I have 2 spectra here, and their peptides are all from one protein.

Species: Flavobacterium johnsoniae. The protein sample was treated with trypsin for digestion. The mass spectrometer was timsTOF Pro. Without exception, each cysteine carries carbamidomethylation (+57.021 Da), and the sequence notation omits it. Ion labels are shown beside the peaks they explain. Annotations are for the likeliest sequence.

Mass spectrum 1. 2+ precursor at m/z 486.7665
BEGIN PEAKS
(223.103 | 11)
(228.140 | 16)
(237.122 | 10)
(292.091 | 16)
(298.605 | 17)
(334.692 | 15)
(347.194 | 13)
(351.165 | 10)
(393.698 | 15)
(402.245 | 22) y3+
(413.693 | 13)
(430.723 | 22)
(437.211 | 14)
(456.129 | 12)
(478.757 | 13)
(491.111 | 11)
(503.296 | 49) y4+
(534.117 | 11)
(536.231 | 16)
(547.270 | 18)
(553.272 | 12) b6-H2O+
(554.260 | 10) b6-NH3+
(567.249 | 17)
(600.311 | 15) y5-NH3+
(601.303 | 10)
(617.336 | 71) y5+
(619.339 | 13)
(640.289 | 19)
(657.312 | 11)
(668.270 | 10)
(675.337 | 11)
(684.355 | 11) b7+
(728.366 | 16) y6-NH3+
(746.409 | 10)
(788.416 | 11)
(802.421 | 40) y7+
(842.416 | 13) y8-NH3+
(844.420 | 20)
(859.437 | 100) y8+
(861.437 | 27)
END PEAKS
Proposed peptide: LGGQNTLNR (firm, 99%)

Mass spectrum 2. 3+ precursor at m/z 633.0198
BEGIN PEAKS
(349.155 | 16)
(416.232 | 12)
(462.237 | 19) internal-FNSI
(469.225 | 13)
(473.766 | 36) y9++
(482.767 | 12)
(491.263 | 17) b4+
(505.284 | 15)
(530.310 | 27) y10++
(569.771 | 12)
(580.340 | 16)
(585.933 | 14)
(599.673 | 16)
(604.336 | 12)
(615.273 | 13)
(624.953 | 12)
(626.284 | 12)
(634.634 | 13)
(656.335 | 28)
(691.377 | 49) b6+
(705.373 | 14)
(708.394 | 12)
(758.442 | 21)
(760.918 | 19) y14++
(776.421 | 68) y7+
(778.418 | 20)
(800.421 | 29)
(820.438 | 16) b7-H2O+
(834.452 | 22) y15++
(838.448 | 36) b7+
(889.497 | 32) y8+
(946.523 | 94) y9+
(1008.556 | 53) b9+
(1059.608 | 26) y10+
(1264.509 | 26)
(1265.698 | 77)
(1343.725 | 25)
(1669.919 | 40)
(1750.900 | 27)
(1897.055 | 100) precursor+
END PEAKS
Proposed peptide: TKFNSIFIGIDSDKLAK (firm, 99%)

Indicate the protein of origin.
Transcriptional regulator, AraC family (Fjoh_3739, A5FDG2).

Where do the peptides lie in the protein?
LGGQNTLNR (66-74), TKFNSIFIGIDSDKLAK (116-132).

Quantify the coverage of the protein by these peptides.
The covered part amounts to 26 of 318 residues (8%).